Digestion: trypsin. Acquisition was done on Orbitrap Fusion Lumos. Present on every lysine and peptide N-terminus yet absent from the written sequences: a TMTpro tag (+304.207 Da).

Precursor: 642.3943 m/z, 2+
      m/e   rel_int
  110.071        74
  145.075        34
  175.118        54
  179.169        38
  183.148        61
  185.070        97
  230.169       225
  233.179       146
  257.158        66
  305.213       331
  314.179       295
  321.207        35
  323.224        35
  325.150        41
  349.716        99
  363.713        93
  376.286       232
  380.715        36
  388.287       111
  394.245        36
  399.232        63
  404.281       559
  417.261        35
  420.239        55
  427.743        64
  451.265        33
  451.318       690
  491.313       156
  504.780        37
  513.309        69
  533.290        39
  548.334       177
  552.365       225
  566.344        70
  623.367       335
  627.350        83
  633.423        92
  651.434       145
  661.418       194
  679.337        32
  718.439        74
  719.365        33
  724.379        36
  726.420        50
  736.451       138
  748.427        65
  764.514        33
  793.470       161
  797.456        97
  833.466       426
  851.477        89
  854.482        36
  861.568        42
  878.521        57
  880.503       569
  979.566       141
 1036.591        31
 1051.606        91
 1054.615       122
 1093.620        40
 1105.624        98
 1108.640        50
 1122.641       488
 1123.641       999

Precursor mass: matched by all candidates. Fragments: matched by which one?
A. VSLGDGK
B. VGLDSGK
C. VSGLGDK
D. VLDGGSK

C, which is VSGLGDK.

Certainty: very strong, 99%
Peak annotations:
* 305.21 = tag ion
* 376.29 = a1
* 404.28 = b1
* 451.32 = y1
* 491.31 = b2
* 548.33 = b3
* 566.34 = y2
* 623.37 = y3
* 633.42 = a4
* 661.42 = b4
* 718.44 = b5
* 736.45 = y4
* 793.47 = y5
* 833.47 = b6
* 880.50 = y6